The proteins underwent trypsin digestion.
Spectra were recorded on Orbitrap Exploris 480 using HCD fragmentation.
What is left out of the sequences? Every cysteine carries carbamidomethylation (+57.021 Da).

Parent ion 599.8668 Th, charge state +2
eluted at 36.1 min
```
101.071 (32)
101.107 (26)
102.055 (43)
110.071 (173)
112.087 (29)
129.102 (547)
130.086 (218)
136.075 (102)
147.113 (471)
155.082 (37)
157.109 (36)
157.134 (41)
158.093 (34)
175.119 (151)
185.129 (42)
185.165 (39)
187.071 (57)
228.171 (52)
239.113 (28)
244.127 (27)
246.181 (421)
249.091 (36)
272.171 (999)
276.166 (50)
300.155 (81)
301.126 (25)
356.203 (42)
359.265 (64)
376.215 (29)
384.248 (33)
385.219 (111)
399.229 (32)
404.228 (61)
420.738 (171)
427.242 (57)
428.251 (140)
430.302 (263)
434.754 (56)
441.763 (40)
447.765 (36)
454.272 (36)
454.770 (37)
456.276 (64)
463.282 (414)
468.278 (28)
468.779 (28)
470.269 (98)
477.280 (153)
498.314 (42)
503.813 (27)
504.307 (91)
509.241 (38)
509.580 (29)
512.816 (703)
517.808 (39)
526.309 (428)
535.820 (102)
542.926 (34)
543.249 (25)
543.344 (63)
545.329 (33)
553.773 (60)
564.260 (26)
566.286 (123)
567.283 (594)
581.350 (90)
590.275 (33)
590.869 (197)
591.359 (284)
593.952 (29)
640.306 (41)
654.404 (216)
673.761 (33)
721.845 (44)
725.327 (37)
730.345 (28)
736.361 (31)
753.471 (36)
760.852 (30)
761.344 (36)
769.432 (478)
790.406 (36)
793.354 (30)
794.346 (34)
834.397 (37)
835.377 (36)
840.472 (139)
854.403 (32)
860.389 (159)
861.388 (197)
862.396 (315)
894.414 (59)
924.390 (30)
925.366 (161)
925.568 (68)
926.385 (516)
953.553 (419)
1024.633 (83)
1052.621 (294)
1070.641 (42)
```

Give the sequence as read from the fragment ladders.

Precursor (2+) at m/z 599.8668: neutral mass 1197.719 Da.

y ions read from the C-terminal end; the starting point is water plus a proton (19.018):
y1 147.113: +128.095 = K
y2 246.181: +99.068 = V
y3 359.265: +113.084 = L/I
y4 430.302: +71.037 = A
y5 545.329: +115.027 = D
Remaining mass between the last y ion and MH+: 653.40 = an unassigned stretch

Starting from a proton (1.007), the b series reads from the N-terminus:
b ion 356.203: +355.196 = an unassigned stretch
b ion 427.242: +71.039 = A
b ion 526.309: +99.067 = V
b ion 654.404: +128.095 = K
b ion 769.432: +115.028 = D
b ion 840.472: +71.040 = A
b ion 953.553: +113.081 = L/I
b ion 1052.621: +99.068 = V
Mass difference, last b ion to MH+ minus H2O: 128.09 = K

Together the steps give <355.196>AVKDALVK, with each open stretch written as its mass. Leu and Ile weigh the same, so both are written L.

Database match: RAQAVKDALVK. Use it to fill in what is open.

355.196 Da is RAQ, whose residues add up to 355.197.
Peptide mass: 1197.719 Da (calculated).

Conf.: 99%
Fragment matches: 147.113 y_1, 246.181 y_2, 359.265 y_3, 430.302 y_4, 545.329 y_5, 356.203 b_3, 427.242 b_4, 526.309 b_5, 654.404 b_6, 769.432 b_7, 385.219 b_7 2+, 840.472 b_8, 420.738 b_8 2+, 953.553 b_9, 477.280 b_9 2+, 1052.621 b_10, 129.102 y_1-H2O, 130.086 y_1-NH3, 228.171 y_2-H2O, 512.816 y_10-H2O 2+, 376.215 b_7-H2O 2+, 468.278 b_9-H2O 2+, 517.808 b_10-H2O 2+, 498.314 a_5, 1024.633 a_10, 591.359 precursor-NH3 2+, 157.134 internal AL-CO, 185.129 internal AL, 187.071 internal DA, 244.127 internal KD, 300.155 internal DAL, 428.251 internal KDAL, 101.071 imm(Q), 101.107 imm(K), 112.087 imm(R-NH3), 468.779 b_9-H2O 2+ 13C